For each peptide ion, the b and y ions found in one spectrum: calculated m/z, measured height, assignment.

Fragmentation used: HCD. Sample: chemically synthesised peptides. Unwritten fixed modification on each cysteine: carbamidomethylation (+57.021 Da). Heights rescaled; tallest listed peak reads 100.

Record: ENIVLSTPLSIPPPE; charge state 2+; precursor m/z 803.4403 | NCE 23
148.060(2) (y1);245.113(5) (y2);342.166(9) (y3);
357.177(4) (b3);439.219(100) (y4);456.245(5) (b4);
552.303(2) (y5);569.329(5) (b5);639.335(2) (y6);
656.361(4) (b6);757.409(4) (b7);849.472(13) (y8);
950.519(6) (y9);967.546(1) (b9);1037.551(3) (y10);
1150.635(6) (y11);1167.662(4) (b11)

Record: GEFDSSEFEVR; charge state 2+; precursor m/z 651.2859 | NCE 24
175.119(20) (y1);187.071(65) (b2);274.187(16) (y2);
334.140(24) (b3);403.230(22) (y3);449.167(17) (b4);
484.720(2) (y8++);536.199(10) (b5);550.298(62) (y4);
558.254(84) (y9++);622.775(3) (y10++);623.231(5) (b6);
679.341(46) (y5);752.273(6) (b7);766.373(66) (y6);
853.405(100) (y7);968.432(100) (y8);1115.500(62) (y9);
1127.453(3) (b10)

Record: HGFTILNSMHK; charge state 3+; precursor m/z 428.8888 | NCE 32
147.113(18) (y1);195.088(45) (b2);208.110(5) (y3++);
251.626(7) (y4++);284.172(77) (y2);342.156(41) (b3);
415.212(19) (y3);443.204(100) (b4);502.244(38) (y4);
556.288(77) (b5);616.287(88) (y5);669.372(12) (b6);
729.371(40) (y6)

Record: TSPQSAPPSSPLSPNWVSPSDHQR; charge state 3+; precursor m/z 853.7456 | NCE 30
175.119(3) (y1);303.178(1) (y2);370.178(4) (y6++);
413.694(3) (y7++);414.198(2) (b4);440.236(13) (y3);
555.263(3) (y4);572.267(5) (b6);661.815(10) (y11++);
705.331(2) (y12++);739.348(13) (y6);810.400(4) (y14++);
826.380(27) (y7);853.916(10) (y15++);897.432(1) (y16++);
925.449(10) (y8);945.958(8) (y17++);994.485(100) (y18++);
1030.003(3) (y19++);1073.519(3) (y20++);1111.528(5) (y9);
1322.624(10) (y11);1409.656(2) (y12);1619.792(1) (y14)

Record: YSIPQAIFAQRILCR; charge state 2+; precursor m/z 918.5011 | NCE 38
175.119(28) (y1);251.103(28) (b2);335.150(6) (y2);
364.187(2) (b3);448.234(6) (y3);532.295(1) (y8++);
561.318(10) (y4);588.837(3) (y9++);624.356(5) (y10++);
688.385(2) (y11++);736.911(100) (y12++);793.453(12) (y13++);
836.969(7) (y14++);845.477(1) (y6);916.515(3) (y7);
1063.583(5) (y8);1176.667(2) (y9);1247.704(4) (y10);
1275.684(2) (b11);1375.763(2) (y11);1472.815(9) (y12);
1661.883(2) (b14)

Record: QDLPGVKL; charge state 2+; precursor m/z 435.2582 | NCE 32
132.102(16) (y1);244.093(28) (b2);257.173(56) (y5++);
260.197(56) (y2);357.177(14) (b3);359.265(6) (y3);
369.711(11) (b7++);416.287(20) (y4);513.340(100) (y5);
626.424(10) (y6);741.451(8) (y7)

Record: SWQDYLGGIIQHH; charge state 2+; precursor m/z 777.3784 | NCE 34
156.077(67) (y1);274.119(100) (b2);293.136(55) (y2);
381.206(3) (y7++);402.177(14) (b3);421.194(29) (y3);
437.748(3) (y8++);517.204(30) (b4);519.280(1) (y9++);
534.278(35) (y4);576.793(1) (y10++);640.823(2) (y11++);
647.362(8) (y5);680.267(7) (b5);704.384(24) (y6);
761.405(99) (y7);793.352(2) (b6);874.489(47) (y8);
907.394(2) (b8);1037.553(26) (y9);1152.580(33) (y10);
1280.638(7) (y11)

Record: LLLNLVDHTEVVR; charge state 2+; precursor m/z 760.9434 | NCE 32
175.119(25) (y1);227.175(98) (b2);340.259(21) (b3);
454.302(30) (b4);502.298(10) (y4);534.296(21) (y9++);
567.386(12) (b5);591.317(31) (y10++);603.346(20) (y5);
647.859(88) (y11++);704.401(16) (y12++);740.405(85) (y6);
855.432(100) (y7);954.500(97) (y8);1067.584(47) (y9);
1181.627(78) (y10);1294.711(51) (y11)

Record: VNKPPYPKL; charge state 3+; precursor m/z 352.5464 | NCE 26
132.102(6) (y1);179.128(1) (y3++);214.119(3) (b2);
260.197(9) (y2);309.186(1) (y5++);357.250(35) (y3);
357.713(16) (y6++);421.760(6) (y7++);439.266(4) (b4);
478.782(13) (y8++);520.313(6) (y4);536.319(2) (b5);
617.366(10) (y5);714.419(100) (y6)

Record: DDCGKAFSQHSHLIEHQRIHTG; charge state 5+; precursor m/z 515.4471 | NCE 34
177.087(100) (y2);195.115(5) (y5+++);231.061(57) (b2);
314.146(24) (y3);391.092(14) (b3);424.728(48) (y7++);
447.578(10) (y11+++);476.588(19) (y12+++);489.249(33) (y8++);
522.275(48) (y13+++);545.791(33) (y9++);583.331(19) (y5);
593.971(52) (y15+++);602.333(29) (y10++);642.994(38) (y16+++);
647.245(10) (b6);666.673(48) (y17+++);670.863(33) (y11++);
711.390(29) (y6);714.379(48) (y12++);728.379(10) (y19+++);
782.908(29) (y13++);848.449(19) (y7);890.453(10) (y15++);
977.491(14) (y8);999.506(10) (y17++);1090.575(10) (y9)

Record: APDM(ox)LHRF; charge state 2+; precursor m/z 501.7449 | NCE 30
166.086(2) (y1);169.097(7) (b2);284.124(7) (b3);
322.187(16) (y2);360.187(5) (y5++);417.700(12) (y6++);
419.205(10) (b7++);431.159(5) (b4);459.246(20) (y3);
466.226(100) (y7++);544.244(3) (b5);572.330(11) (y4);
681.302(4) (b6);719.366(9) (y5);834.393(21) (y6);
931.445(3) (y7)

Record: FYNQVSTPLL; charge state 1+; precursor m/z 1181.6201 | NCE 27
245.186(3) (y2);311.139(20) (b2);342.239(46) (y3);
425.182(27) (b3);443.286(28) (y4);553.241(96) (b4);
629.387(4) (y6);652.309(100) (b5);739.341(14) (b6);
757.445(4) (y7);840.389(38) (b7);937.441(2) (b8);
1050.526(6) (b9)

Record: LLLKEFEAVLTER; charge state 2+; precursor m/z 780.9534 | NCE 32
175.119(12) (y1);227.175(68) (b2);304.162(3) (y2);
340.259(8) (b3);405.209(11) (y3);468.354(3) (b4);
518.293(16) (y4);597.397(17) (b5);611.327(46) (y10++);
617.362(13) (y5);667.869(27) (y11++);688.399(31) (y6);
724.411(7) (y12++);744.465(4) (b6);817.441(31) (y7);
873.508(2) (b7);944.545(2) (b8);964.510(72) (y8);
1043.614(2) (b9);1093.552(100) (y9);1221.647(40) (y10);
1334.731(18) (y11)